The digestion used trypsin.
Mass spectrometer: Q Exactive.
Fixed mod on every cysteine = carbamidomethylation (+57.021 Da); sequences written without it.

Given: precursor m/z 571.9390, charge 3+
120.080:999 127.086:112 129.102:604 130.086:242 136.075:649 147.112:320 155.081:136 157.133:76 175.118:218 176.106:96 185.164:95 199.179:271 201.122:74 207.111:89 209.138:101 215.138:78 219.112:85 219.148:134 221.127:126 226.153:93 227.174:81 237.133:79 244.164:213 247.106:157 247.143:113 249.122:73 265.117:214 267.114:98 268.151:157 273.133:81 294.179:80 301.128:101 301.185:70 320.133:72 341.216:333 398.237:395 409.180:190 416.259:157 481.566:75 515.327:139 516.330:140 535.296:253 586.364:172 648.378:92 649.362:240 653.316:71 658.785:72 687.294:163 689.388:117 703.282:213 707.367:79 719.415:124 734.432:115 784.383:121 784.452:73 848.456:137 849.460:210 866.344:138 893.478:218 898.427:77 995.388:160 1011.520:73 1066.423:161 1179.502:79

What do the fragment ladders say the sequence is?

For the precursor at m/z 571.9390 in charge state 3+, the neutral mass is 1712.795 Da.

y ions read from the C-terminal end; the starting point is water plus a proton (19.018):
y1 147.112: +128.094 = K
y2 244.164: +97.052 = P
y3 341.216: +97.052 = P
y4 398.237: +57.021 = G
y5 535.296: +137.059 = H
y6 648.378: +113.082 = L/I
y7 719.415: +71.037 = A
y8 848.456: +129.041 = E
y9 1011.520: +163.064 = Y
What is left from the last y ion to MH+: 702.28 = a gap, not read here

Starting from a proton (1.007), the b series reads from the N-terminus:
b? 409.180: +408.173 = a gap, not read here
b? 703.282: +294.102 = possibly F + M(+15.99), or M + Y (order not shown)
b? 866.344: +163.062 = Y
b? 995.388: +129.044 = E
b? 1066.423: +71.035 = A
b? 1179.502: +113.079 = L/I

That gives [408.173 Da][294.102 Da]YEALHGPPK; these steps do not settle the rest. L is written for L/I.

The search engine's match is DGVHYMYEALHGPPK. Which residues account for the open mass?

Gap 408.173 -> DGVH (408.176)
Gap 294.102 -> YM (294.104)
The peptide's calculated mass is 1712.798 Da.

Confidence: 99%
Annotated peaks: 147.11 = y1, 244.16 = y2, 341.22 = y3, 398.24 = y4, 535.30 = y5, 268.15 = y5++, 648.38 = y6, 719.42 = y7, 848.46 = y8, 1011.52 = y9, 653.32 = y11++, 481.57 = y12+++, 409.18 = b4, 703.28 = b6, 866.34 = b7, 995.39 = b8, 1066.42 = b9, 1179.50 = b10, 658.79 = b11++, 687.29 = b12++, 129.10 = y1-H2O, 130.09 = y1-NH3, 226.15 = y2-H2O, 136.08 = immonium Y